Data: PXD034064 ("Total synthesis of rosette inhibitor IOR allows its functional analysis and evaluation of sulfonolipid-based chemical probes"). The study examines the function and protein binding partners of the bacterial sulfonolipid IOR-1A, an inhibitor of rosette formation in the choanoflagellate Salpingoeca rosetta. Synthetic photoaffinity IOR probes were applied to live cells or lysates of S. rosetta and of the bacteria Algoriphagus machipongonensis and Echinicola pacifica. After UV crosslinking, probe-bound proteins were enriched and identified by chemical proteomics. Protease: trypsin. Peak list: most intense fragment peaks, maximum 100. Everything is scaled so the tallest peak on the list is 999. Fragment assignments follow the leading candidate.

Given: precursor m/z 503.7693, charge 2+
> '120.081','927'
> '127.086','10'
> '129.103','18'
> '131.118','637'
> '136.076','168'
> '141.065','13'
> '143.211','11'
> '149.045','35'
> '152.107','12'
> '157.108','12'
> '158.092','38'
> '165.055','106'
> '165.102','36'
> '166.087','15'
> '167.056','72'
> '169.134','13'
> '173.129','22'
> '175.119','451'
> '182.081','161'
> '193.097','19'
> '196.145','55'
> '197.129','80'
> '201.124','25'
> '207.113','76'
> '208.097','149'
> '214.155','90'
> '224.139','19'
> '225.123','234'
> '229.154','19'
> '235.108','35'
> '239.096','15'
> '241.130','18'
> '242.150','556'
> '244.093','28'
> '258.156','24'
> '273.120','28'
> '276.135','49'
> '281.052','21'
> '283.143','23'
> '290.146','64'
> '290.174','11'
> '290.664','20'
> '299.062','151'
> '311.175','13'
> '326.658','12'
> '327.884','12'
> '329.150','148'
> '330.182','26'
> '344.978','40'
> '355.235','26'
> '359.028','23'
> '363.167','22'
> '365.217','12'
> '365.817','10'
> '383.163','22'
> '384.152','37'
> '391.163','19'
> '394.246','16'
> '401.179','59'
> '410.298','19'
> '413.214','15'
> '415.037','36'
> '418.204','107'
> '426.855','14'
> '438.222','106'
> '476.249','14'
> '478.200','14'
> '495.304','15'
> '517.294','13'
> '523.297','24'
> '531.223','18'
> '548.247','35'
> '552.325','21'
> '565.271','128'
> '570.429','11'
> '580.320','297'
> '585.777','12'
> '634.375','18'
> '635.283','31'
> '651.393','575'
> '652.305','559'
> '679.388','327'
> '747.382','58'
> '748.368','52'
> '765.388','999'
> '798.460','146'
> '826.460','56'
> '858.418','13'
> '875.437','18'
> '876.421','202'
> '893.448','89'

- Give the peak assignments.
  y1+ at 175.119; y2+ at 290.146; y3+ at 418.204; y4+ at 565.271; y4++ at 283.143; y5+ at 652.305; y5++ at 326.658; y6+ at 765.388; y7+ at 893.448; b2+ at 242.150; b3+ at 355.235; y1-H2O+ at 157.108; y1-NH3+ at 158.092; y2-NH3+ at 273.120; y3-NH3+ at 401.179; y4-NH3+ at 548.247; y5-NH3+ at 635.283; y6-H2O+ at 747.382; y6-NH3+ at 748.368; y7-H2O+ at 875.437; y7-NH3+ at 876.421; y7-H2O++ at 438.222; b2-H2O+ at 224.139; b2-NH3+ at 225.123; a2+ at 214.155; int(LS-CO) at 173.129; int(LS) at 201.124; int(SF-CO) at 207.113; int(SF) at 235.108; int(QD) at 244.093; int(FQ) at 276.135; int(SFQ) at 363.167; int(FQD) at 391.163; int(QLSF) at 476.249; Imm-F at 120.081

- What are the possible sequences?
  1) LQLSFQDR (0.99)

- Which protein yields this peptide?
  ubiquitinyl hydrolase 1 (PTSG_11701, F2TZU7, Salpingoeca rosetta), residues 879 to 886.

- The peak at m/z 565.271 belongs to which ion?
  What appears at m/z 565.271 is y4+, namely the last 4 residues (FQDR), charge 1+.